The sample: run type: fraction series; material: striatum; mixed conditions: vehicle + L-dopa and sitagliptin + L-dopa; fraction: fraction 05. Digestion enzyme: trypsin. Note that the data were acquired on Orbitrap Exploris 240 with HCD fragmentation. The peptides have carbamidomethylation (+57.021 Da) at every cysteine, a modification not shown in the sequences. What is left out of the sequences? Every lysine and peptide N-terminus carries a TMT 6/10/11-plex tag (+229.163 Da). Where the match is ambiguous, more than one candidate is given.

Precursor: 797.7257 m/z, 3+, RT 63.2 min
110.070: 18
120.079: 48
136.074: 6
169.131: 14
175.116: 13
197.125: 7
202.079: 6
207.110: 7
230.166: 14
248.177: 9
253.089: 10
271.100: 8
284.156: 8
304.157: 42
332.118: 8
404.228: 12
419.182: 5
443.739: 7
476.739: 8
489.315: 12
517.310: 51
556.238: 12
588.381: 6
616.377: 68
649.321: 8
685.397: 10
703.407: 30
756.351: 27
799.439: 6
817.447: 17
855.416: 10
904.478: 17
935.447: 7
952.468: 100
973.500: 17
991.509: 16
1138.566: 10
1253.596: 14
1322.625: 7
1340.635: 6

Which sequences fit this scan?
SSIVSNSSFDSVPVSLHDER
Estimated probability: 0.99

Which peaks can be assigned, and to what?
y1 (175.116); y2 (304.157); y3 (419.182); y4 (556.238); y6 (756.351); y7 (855.416); y8 (952.468); y8²⁺ (476.739); y10 (1138.566); y11 (1253.596); b2 (404.228); b3 (517.310); b4 (616.377); b5 (703.407); b6 (817.447); b7 (904.478); b8 (991.509); b11 (1340.635); y8-NH3 (935.447); b5-H2O (685.397); b6-H2O (799.439); b8-H2O (973.500); b11-H2O (1322.625); a3 (489.315); a4 (588.381); int. VP-CO (169.131); int. VP (197.125); int. SN (202.079); int. HD (253.089); int. SVP (284.156); int. PVSLHD (649.321); imm. H (110.070); imm. F (120.079); intact tag (230.166)

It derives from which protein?
Rap guanine nucleotide exchange factor 2 (Rapgef2, Q8CHG7), residues 1151 to 1170.

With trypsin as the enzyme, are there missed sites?
None were missed.